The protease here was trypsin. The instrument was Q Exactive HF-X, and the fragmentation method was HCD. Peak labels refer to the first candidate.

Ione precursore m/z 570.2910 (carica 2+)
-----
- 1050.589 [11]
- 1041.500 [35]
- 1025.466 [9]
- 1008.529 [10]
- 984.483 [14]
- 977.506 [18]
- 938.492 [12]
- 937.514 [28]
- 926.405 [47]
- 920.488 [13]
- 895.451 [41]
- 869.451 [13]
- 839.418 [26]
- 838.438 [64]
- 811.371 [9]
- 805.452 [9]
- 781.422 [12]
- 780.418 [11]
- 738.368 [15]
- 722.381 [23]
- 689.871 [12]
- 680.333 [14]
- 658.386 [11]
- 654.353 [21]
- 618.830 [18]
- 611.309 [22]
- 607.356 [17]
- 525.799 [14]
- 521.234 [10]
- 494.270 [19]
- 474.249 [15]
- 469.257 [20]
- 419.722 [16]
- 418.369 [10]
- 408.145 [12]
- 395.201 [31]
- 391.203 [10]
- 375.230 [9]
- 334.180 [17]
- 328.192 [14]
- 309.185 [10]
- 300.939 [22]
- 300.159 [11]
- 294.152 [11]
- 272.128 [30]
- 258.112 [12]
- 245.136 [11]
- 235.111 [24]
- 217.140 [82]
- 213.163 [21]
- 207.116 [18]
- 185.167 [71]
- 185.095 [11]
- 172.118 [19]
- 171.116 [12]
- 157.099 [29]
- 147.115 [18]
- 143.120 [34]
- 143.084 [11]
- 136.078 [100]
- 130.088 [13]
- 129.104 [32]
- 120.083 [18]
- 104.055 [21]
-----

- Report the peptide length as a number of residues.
  Residues: 9.

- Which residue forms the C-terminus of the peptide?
  Lysine, symbol K.

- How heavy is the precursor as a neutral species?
  M = (m/z − 1.00728) × 2 = 1138.567 Da.

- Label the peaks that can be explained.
  - y1 +K, 147.115
- y3 +VE, 375.230
- y5²⁺ +EL, 309.185
- y6 +Y, 780.418
- y7 +D, 895.451
- y8 +I, 1008.529
- b2 +MI, 245.136
- y1-H2O, 129.104
- y1-NH3, 130.088
- a2, 217.140
- internal DYE, 408.145
- internal IDYE, 521.234
- imm M, 104.055
- imm Y, 136.078

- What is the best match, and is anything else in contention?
  MIDYELVEK
Match probability: 0.90

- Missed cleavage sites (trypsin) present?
  The peptide contains none.

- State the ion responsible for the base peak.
  mz=136.078; ion=imm Y; description=the immonium ion of tyrosine

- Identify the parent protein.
  Z1 domain-containing protein (MX635_10170, A0AAW8RBB1, Carnobacterium divergens), residues 1 to 9.